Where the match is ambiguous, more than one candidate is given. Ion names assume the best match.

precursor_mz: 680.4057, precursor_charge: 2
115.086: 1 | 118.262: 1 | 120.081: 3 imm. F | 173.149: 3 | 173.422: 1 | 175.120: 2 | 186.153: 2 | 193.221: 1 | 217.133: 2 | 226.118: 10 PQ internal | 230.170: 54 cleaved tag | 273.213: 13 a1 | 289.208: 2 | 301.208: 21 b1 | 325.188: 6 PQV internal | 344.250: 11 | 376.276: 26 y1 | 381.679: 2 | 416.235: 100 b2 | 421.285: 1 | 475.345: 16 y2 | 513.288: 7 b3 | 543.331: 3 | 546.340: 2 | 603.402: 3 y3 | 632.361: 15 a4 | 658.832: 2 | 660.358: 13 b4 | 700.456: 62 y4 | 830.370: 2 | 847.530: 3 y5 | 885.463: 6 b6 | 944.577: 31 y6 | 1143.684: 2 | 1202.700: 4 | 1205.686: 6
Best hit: (tmt)-ADPFPQVK(tmt) (very high)
Mods: a TMT 6/10/11-plex tag on the N-terminus and a TMT 6/10/11-plex tag on K8
Formula: C58[13C]8H104N12[15N]2O16
Calculated mass: 1358.7964 Da
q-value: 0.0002
Precursor neutral mass: 1358.797 Da
Specificity: one end was not made by the enzyme
Order taken from the database: none

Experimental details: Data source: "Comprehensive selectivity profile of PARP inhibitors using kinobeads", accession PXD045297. Organism of origin: Homo sapiens. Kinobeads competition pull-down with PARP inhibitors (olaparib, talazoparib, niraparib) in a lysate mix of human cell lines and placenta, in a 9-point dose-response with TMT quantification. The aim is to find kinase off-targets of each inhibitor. Lysate mix (HEK293, K-562, placenta, HepG2) incubated with kinobeads and inhibitor dose series (30 uM start, 5-fold dilution); TMT labelled, no offline fractionation, Orbitrap LC-MS/MS. Recorded for this sample: material: lysate mix of HEK293, K-562, HepG2 cells and placenta; method: kinobeads pull-down, TMT labelled. The proteins underwent trypsin digestion.